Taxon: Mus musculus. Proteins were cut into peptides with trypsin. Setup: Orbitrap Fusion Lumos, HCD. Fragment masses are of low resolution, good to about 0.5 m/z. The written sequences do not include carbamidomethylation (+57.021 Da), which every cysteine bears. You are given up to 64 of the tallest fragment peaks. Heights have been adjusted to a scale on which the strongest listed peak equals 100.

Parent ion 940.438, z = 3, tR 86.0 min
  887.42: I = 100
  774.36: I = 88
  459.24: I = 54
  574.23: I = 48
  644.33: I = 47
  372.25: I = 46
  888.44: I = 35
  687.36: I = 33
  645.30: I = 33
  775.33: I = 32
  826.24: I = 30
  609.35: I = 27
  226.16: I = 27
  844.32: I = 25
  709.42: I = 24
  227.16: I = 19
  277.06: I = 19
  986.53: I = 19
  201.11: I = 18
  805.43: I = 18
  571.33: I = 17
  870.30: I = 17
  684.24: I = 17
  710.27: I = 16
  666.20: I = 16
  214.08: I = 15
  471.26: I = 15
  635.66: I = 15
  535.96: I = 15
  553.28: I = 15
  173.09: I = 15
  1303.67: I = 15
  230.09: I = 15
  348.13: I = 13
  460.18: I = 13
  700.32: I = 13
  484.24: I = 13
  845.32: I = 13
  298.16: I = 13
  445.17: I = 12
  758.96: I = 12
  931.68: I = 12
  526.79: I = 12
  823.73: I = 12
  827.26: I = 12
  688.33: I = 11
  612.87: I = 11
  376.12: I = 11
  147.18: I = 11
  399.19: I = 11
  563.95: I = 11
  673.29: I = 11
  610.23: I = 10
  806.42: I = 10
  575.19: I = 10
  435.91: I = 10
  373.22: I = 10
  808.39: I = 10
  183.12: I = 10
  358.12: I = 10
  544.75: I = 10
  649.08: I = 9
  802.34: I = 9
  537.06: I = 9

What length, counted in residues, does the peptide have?
25 amino acid residues.

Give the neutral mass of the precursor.
2818.292 Da, i.e. (m/z − 1.00728) × 3.

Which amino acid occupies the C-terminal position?
K, that is, lysine.

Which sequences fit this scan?
EAPKEECPEAM[Oxidation]EVETSVISIDSPQK
ID confidence: secure, 99%
Alternative assignments: none found

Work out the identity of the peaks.
147.18 = y1, 173.09 = a2, 183.12 = b2-H2O, 201.11 = b2, 230.09 = y4²⁺, 298.16 = b3, 372.25 = y3, 373.22 = y3 M+1, 459.24 = y4, 460.18 = y4 M+1, 471.26 = b8²⁺, 535.96 = b9²⁺, 571.33 = b10²⁺, 574.23 = y5, 575.19 = y5 M+1, 666.20 = b6-H2O, 684.24 = b6, 687.36 = y6, 688.33 = y6 M+1, 700.32 = b12-H2O²⁺, 709.42 = b12²⁺, 758.96 = b13²⁺, 774.36 = y7, 775.33 = y7 M+1, 826.24 = b7-H2O, 844.32 = b7, 845.32 = b7 M+1, 887.42 = y8, 888.44 = y8 M+1, 986.53 = y9, 1303.67 = y12

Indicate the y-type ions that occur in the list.
y1, y3, y4, y5, y6, y7, y8, y9 and y12.